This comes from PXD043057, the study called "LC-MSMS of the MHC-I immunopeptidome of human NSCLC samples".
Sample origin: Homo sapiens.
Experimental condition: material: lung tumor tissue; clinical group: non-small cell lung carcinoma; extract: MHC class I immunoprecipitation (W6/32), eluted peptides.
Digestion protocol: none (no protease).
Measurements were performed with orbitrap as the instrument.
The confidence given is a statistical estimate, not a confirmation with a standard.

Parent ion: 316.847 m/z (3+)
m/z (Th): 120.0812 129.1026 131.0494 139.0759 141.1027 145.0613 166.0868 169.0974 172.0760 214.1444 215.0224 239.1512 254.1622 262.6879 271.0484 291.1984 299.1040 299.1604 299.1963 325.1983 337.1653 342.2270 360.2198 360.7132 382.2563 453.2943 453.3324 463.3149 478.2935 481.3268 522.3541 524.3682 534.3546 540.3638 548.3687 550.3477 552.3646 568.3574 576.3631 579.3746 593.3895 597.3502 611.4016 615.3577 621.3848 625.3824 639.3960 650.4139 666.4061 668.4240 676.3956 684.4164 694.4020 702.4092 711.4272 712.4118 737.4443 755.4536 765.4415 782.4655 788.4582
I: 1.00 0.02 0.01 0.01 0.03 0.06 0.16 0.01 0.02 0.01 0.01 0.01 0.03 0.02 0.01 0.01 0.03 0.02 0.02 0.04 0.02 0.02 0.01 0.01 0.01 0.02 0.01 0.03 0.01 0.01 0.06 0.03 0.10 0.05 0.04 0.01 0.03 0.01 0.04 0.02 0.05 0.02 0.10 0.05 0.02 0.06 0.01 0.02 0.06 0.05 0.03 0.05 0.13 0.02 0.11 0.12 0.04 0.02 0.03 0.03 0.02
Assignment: PRKVSGSFA (about even) or APRKVSGSF (less likely)
Assignments, taking the likeliest candidate:
254.1622 b2
382.2563 b3
481.3268 b4
568.3574 b5
625.3824 b6
712.4118 b7
463.3149 b4-H2O
550.3477 b5-H2O
694.4020 b7-H2O
453.3324 a4
540.3638 a5
684.4164 a7
145.0613 int SG
120.0812 imm F